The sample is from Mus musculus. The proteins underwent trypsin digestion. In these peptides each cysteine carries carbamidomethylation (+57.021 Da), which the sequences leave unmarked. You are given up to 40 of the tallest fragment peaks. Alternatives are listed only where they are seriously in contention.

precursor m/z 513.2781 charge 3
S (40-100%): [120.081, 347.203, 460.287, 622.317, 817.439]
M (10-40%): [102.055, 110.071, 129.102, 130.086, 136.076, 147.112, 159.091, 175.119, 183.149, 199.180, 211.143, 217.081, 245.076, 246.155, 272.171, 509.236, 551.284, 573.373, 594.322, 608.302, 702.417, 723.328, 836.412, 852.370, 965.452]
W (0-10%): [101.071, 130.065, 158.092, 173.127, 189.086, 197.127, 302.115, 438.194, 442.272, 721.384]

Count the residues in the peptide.
14 residues long.

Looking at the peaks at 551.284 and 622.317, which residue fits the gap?
The residue matching the gap of 71.033 is alanine (A), residue mass 71.037.

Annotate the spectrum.
460.29 is y4 | 817.44 is y7 | 347.20 is y3 | 622.32 is b6 | 175.12 is y1 | 965.45 is b9 | 573.37 is y5 | 702.42 is y6 | 245.08 is internal-DE | 102.06 is immonium E | 551.28 is b5 | 509.24 is internal-PPENA | 836.41 is b8 | 608.30 is internal-PPENAV | 211.14 is b2 | 246.16 is y2 | 217.08 is internal-DE-CO | 183.15 is a2 | 594.32 is a6 | 721.38 is b7 | 438.19 is internal-PPEN | 158.09 is y1-NH3 | 442.27 is y4-H2O

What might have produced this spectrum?
IPPENAVDEILTAR [very high, 99%]